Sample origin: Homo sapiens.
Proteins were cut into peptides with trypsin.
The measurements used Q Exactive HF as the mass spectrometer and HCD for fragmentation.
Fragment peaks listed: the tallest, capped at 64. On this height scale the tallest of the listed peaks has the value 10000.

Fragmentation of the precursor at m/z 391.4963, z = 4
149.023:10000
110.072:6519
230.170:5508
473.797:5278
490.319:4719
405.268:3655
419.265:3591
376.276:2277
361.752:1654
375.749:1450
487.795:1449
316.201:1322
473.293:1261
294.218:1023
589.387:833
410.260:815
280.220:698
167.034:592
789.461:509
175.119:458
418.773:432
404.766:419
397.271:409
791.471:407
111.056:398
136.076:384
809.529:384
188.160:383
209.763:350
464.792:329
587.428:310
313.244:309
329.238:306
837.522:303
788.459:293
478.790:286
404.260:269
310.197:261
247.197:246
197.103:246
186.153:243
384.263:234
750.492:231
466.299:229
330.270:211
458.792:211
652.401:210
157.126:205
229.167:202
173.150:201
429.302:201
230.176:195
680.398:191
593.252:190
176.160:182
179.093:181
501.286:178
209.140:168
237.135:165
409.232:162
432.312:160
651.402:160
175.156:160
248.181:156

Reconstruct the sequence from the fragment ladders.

The precursor's neutral mass is 1561.956 Da, given m/z 391.4963 and charge 4+.

y ladder from the C-terminus, baseline water + proton = 19.018:
y1 376.276: +357.258 = K(+229.16)
y2 490.319: +114.043 = N
y3 589.387: +99.068 = V
MH+ minus the last y ion: 973.58 = an open gap

b-ion series, N-terminus onward, starting at 1.007 (a proton):
b1 587.428: +586.421 = K(+229.16) with the terminal +229.16
b2 750.492: +163.064 = Y
b3 837.522: +87.030 = S

Given the precursor mass, the b ion at 837.522 and the y ion at 589.387 break bonds that are 137.06 apart: H

The peptide matched here is [TMT6plex]-K[TMT6plex]YSHVNK[TMT6plex]; its mass is calculated as 1561.955 Da.

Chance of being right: 0.99
Fragment matches: 110.072 [immonium H], 136.076 [immonium Y], 230.170 [whole tag], 294.218 [b1^2], 375.749 [b2^2], 376.276 [y1], 410.260 [b3-18^2], 419.265 [b3^2], 473.293 [y2-17], 478.790 [b4-18^2], 487.795 [b4^2], 490.319 [y2], 587.428 [b1], 589.387 [y3], 750.492 [b2], 809.529 [a3], 837.522 [b3]